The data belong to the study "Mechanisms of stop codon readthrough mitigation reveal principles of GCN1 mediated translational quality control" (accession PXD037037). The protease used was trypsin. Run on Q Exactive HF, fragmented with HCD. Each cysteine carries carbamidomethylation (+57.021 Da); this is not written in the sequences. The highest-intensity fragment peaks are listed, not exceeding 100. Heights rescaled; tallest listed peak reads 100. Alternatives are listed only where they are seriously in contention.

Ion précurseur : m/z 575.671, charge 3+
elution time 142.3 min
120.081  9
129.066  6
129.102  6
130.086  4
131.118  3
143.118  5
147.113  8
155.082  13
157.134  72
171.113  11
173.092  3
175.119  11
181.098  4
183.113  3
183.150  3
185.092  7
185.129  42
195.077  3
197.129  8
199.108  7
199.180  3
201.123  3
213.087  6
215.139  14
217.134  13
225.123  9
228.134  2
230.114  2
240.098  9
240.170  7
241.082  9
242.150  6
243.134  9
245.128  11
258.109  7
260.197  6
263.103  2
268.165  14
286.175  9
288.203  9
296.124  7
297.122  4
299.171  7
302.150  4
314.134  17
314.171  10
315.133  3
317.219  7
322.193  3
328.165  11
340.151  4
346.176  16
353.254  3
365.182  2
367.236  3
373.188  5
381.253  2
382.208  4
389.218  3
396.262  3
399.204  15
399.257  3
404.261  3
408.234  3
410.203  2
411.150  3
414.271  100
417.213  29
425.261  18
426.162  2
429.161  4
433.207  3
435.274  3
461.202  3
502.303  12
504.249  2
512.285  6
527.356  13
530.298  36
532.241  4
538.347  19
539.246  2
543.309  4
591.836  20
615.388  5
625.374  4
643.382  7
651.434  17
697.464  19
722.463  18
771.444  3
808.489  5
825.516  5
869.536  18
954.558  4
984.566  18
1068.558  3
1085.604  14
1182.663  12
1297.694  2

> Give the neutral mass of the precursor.
Computed: 1723.991 Da. Method: (m/z − 1.00728) × 3.

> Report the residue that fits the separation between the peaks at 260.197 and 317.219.
The match is glycine (G): gap 57.022, residue mass 57.021.

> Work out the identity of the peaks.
{"147.11": "y1 +K", "260.20": "y2 +I", "317.22": "y3 +G", "414.27": "y4 +P", "527.36": "y5 +I", "697.46": "y7 +GI", "825.52": "y8 +Q", "954.56": "y9 +E", "245.13": "b2 +PF", "346.18": "b3 +T", "417.21": "b4 +A", "530.30": "b5 +L", "643.38": "b6 +L", "771.44": "b7 +Q", "129.10": "y1-H2O", "130.09": "y1-NH3", "396.26": "y4-H2O", "808.49": "y8-NH3", "328.17": "b3-H2O", "399.20": "b4-H2O", "512.29": "b5-H2O", "625.37": "b6-H2O", "217.13": "a2", "389.22": "a4", "502.30": "a5", "615.39": "a6", "268.17": "internal IPG", "286.18": "internal TAL", "299.17": "internal QGI", "399.26": "internal TALL", "120.08": "imm. F"}

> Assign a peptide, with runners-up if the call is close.
- PFTALLQEQGIIPGIK 0.99

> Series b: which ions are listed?
b2, b3, b4, b5, b6 and b7.

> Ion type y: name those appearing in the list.
y1, y2, y3, y4, y5, y7, y8 and y9.